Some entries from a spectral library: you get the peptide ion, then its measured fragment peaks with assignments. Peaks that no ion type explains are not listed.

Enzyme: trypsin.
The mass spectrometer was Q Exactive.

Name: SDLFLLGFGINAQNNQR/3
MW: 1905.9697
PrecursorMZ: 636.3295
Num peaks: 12
175.119 13 y1+
203.066 14 b2+
316.150 37 b3+
417.218 13 y3+
531.263 35 y4+
659.322 35 y5+
730.361 37 y6+
827.376 15 y7-NH3+
844.402 100 y7+
1014.512 47 y9+
1218.607 12 y11+
1219.599 13 y11+ isotope
Reliability: near certain

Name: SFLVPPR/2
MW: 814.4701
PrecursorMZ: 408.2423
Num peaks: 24
60.045 2 a1+
70.066 13 imm(P)
72.082 8 imm(V)
86.097 36 imm(L/I)
112.087 2 imm(R-NH3)
120.081 19 imm(F)
175.119 21 y1+
185.165 10 int. LV-CO
195.113 2 int. PP
197.129 3 int. VP
207.113 100 a2+
213.160 3 int. LV
233.165 3 int. FL-CO
235.108 48 b2+
254.161 1 y2-H2O+
255.145 4 y2-NH3+
261.160 3 int. FL
272.172 5 y2+
348.192 13 b3+
351.214 6 y3-H2O+
352.198 14 y3-NH3+
369.225 75 y3+
468.293 38 y4+
581.377 61 y5+
Reliability: near certain

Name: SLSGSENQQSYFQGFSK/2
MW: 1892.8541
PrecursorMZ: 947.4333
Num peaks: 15
173.129 65 a2+
201.123 33 b2+
234.145 29 y2+
438.234 82 y4+
549.266 19 y5-NH3+
566.295 30 y5+
713.361 92 y6+
876.421 25 y7+
963.459 100 y8+
1074.491 38 y9-NH3+
1091.510 46 y9+
1202.552 16 y10-NH3+
1219.568 25 y10+
1333.617 54 y11+
1462.652 14 y12+
Reliability: near certain

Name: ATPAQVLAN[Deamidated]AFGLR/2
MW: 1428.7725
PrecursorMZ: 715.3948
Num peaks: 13
120.081 75 imm(F)
141.102 21 int. PA-CO
169.097 25 int. PA
175.119 27 y1+
297.156 61 int. PAQ
396.224 17 int. PAQV
563.331 32 y5+
678.356 11 y6+
749.396 35 y7+
862.478 100 y8+
961.547 63 y9+
1089.604 25 y10+
1160.640 41 y11+
Reliability: near certain